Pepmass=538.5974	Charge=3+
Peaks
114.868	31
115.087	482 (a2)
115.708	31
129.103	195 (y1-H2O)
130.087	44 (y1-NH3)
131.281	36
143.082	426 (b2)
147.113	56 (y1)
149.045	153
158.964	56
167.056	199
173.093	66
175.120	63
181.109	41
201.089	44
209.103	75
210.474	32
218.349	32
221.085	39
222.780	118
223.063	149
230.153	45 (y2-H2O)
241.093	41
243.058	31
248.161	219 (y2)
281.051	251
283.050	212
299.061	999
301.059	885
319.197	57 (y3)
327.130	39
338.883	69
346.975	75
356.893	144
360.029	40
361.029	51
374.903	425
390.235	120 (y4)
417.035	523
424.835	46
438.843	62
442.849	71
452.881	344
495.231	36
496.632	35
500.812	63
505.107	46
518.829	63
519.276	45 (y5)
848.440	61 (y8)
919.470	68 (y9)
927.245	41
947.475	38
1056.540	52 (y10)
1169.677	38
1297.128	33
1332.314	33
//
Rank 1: AAEGSAAHASELEAATK, 99%
Calculated mass: 1612.7693 Da
Explained intensity: 24%
Cleavages seen: 9 of 16
Precursor neutral mass: 1612.770 Da

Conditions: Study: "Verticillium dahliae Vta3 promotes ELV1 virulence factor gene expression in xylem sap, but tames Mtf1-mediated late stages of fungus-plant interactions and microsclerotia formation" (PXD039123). Species sampled: Verticillium dahliae JR2. The sample: strain: JR2; material: mycelium; medium: potato dextrose medium; time: 5 days growth; extract: GFP-Trap pull-down eluate. Protease used: trypsin. The peptides were measured on Q Exactive HF. Note that fragments of known charge are reported as if singly charged.